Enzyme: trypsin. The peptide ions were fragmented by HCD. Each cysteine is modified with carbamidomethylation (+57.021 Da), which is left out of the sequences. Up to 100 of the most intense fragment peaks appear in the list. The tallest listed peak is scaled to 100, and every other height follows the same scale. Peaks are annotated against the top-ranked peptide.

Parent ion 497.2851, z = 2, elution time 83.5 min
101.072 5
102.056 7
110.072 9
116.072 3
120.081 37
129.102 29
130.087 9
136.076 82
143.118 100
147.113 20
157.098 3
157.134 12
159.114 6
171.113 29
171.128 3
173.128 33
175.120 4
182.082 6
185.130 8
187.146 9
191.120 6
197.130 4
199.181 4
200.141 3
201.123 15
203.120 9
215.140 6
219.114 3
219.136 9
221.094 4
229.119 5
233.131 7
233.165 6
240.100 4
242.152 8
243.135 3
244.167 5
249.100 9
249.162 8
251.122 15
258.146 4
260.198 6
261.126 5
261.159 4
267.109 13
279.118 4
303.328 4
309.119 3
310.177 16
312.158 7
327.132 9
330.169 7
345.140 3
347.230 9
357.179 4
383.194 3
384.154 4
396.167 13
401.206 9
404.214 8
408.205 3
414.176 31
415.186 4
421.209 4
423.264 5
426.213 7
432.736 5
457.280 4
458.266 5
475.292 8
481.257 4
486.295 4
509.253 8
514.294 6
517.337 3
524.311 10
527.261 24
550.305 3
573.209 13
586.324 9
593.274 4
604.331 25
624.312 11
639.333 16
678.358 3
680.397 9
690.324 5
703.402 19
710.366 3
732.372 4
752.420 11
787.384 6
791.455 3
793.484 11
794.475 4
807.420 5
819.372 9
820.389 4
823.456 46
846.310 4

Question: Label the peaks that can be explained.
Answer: y1+ +K (147.113); y2+ +Y (310.177); y3+ +L (423.264); y4+ +T (524.311); y5+ +D (639.333); y6+ +L (752.420); y7+ +A (823.456); b2+ +GI (171.113); b3+ +A (242.152); y1-H2O+ (129.102); y1-NH3+ (130.087); a2+ (143.118); internal LDT-H2O (312.158); internal LDT (330.169); internal ALDT (401.206); Y immonium (136.076)

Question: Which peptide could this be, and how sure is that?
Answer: GIALDTLYK
Reliability: 99%